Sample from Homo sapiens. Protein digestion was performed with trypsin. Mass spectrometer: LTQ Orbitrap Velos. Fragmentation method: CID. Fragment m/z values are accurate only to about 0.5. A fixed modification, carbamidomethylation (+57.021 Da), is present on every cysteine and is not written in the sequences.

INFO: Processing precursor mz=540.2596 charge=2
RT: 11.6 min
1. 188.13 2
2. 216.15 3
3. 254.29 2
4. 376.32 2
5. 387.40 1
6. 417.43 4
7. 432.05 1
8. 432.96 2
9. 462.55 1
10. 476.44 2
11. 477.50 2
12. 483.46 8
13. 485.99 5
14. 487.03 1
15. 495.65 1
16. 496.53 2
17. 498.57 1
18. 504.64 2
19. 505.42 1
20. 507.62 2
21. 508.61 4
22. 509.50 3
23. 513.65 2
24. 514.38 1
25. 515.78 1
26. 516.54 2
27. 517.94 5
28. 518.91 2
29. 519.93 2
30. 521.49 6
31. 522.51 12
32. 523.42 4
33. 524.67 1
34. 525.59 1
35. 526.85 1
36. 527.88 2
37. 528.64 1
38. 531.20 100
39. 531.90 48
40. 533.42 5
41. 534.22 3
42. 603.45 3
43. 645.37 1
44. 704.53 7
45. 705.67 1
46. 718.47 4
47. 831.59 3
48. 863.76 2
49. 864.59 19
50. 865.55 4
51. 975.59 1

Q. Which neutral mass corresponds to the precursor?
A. Result 1078.505 Da; calc: (m/z − 1.00728) × 2.

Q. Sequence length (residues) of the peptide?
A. The peptide is 9 residues long.

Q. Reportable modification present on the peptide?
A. The answer is yes: a heavy SILAC label on K9.

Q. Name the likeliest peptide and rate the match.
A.
- NTCTSVYTK[Label:13C(6)], probability 0.99

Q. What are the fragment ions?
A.
531.20  precursor-H2O++
864.59  y(7)
483.46  y(8)++
704.53  y(6)
865.55  y(7) M+1
417.43  y(3)
216.15  b(2)
603.45  y(5)
705.67  y(6) M+1

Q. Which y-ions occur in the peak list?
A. y3, y5, y6, y7 and y8.